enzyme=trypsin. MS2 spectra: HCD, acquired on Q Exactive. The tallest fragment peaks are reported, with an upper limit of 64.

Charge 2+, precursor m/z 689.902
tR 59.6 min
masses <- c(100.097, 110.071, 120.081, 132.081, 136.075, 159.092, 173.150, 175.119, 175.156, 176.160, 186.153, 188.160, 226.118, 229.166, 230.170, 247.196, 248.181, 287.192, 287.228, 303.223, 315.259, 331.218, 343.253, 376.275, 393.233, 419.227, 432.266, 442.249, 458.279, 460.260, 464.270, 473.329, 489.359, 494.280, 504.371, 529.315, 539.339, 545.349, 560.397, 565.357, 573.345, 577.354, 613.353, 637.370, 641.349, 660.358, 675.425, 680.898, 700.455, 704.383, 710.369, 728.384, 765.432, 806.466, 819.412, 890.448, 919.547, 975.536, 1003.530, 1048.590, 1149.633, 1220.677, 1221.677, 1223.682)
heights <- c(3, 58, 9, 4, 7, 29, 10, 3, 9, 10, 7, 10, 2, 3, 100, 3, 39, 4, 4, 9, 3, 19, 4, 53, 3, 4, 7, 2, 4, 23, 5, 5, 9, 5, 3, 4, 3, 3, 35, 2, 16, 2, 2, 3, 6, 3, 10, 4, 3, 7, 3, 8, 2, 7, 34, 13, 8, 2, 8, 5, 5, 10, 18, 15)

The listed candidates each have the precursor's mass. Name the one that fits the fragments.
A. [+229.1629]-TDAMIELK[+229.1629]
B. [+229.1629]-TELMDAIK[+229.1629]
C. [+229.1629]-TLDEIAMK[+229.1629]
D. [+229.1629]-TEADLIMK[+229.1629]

B: [+229.1629]-TELMDAIK[+229.1629]. How many b and y ions does each candidate match? 6 for A, 14 for B, 4 for C and 6 for D.

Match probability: 99%
Ion assignments: tag ion at 230.170 | a1 at 303.223 | b1 at 331.218 | y1 at 376.275 | a2 at 432.266 | b2-H2O at 442.249 | b2 at 460.260 | y2 at 489.359 | a3 at 545.349 | y3 at 560.397 | b3 at 573.345 | y4 at 675.425 | prec-H2O++ at 680.898 | b4 at 704.383 | y5 at 806.466 | b5 at 819.412 | b6 at 890.448 | y6 at 919.547 | a7 at 975.536 | b7 at 1003.530 | y7 at 1048.590